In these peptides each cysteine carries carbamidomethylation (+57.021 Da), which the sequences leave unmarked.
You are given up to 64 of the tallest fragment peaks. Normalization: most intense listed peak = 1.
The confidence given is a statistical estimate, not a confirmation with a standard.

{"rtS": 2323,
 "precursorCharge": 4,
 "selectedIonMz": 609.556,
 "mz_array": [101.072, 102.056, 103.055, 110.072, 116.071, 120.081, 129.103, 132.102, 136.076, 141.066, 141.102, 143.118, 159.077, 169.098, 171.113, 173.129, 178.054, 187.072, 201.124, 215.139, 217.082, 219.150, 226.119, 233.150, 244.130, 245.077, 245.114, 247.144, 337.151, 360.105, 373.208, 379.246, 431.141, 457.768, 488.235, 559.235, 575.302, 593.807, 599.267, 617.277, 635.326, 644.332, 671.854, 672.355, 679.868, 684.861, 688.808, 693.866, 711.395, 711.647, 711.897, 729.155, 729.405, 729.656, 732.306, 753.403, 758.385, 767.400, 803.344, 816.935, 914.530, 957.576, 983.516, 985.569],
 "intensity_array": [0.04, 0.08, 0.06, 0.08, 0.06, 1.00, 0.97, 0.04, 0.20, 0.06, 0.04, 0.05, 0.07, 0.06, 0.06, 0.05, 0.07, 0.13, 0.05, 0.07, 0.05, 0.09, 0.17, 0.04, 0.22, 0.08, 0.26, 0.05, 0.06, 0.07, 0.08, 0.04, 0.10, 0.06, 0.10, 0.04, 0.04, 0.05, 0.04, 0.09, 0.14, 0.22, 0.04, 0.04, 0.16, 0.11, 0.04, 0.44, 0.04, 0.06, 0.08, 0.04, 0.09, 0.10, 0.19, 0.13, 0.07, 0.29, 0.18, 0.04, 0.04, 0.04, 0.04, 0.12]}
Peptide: KSSTPDSVREVTVFVADEDKPE
Assignment confidence: 90%
Share of listed intensity explained: 57%
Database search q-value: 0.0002
Precursor neutral mass: 2434.195 Da
Order not shown by the fragments: K1-V11, P21-E22
Assignments:
102.056 → immonium E
120.081 → immonium F
143.118 → internal VA-28
159.077 → internal AD-28
171.113 → internal VA
173.129 → internal VT-28
187.072 → internal AD
201.124 → internal VT
217.082 → internal DE-28
219.150 → internal VF-28
244.130 → internal DK
245.077 → internal DE
245.114 → y2
247.144 → internal VF
360.105 → internal DED
373.208 → y3
431.141 → internal ADED
488.235 → y4
593.807 → b11^2+
599.267 → b6-17
617.277 → y5
635.326 → b12-18^2+
644.332 → b12^2+
684.861 → b13-18^2+
693.866 → b13^2+
732.306 → y6
767.400 → b14^2+
803.344 → y7
816.935 → b15^2+

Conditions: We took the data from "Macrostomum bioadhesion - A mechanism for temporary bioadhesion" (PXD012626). The sample was prepared from Macrostomum lignano. The sample: strain: DV1; material: tail tissue; extract: deglycosylated. Proteins were subjected to digestion with Lys-N. For these measurements the instrument was Q Exactive and fragmentation was done by HCD.